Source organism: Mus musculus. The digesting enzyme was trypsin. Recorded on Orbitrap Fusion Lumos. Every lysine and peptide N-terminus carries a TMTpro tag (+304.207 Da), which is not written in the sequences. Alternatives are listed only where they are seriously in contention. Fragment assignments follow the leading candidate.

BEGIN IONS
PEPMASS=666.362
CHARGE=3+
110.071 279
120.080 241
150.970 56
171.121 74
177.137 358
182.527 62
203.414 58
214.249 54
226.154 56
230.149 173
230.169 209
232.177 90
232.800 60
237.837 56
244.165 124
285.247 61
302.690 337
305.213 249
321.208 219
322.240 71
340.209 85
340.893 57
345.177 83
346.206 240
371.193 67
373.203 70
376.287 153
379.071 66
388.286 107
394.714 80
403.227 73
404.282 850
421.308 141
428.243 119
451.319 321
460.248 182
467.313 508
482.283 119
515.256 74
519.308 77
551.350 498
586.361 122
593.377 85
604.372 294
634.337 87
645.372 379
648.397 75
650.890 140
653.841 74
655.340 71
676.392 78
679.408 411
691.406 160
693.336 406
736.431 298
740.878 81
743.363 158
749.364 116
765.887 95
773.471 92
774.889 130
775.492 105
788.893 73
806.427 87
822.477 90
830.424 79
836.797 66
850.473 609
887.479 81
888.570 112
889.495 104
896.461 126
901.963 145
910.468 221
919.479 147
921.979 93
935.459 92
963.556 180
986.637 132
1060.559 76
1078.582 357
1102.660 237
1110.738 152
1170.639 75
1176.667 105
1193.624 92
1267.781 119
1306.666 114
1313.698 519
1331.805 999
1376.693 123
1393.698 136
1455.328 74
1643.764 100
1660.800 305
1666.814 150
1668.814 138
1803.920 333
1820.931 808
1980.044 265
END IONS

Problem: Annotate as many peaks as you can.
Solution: 451.319: y1, 604.372: y2, 302.690: y2²⁺, 691.406: y3, 346.206: y3²⁺, 403.227: y4²⁺, 460.248: y5²⁺, 404.282: b1, 551.350: b2, 679.408: b3, 736.431: b4, 850.473: b5, 963.556: b6, 1078.582: b7, 1306.666: b9, 1393.698: b10, 586.361: y2-H2O, 394.714: y4-NH3²⁺, 788.893: y11-NH3²⁺, 376.287: a1, 822.477: a5, 110.071: imm(H), 120.080: imm(F), 305.213: cleaved tag

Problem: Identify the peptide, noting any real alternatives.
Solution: VFQGNLDNNSH(ox)K
Confidence in the match: 0.90
Competing matches: none

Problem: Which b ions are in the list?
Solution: b1, b2, b3, b4, b5, b6, b7, b9 and b10.

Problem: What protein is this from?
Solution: Lactadherin (Mfge8, P21956), residues 419 to 430.

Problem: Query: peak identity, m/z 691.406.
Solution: For m/z 691.406, the assignment is y3: the last 3 residues (SHK), charge 1+.

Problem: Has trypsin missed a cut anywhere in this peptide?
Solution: None.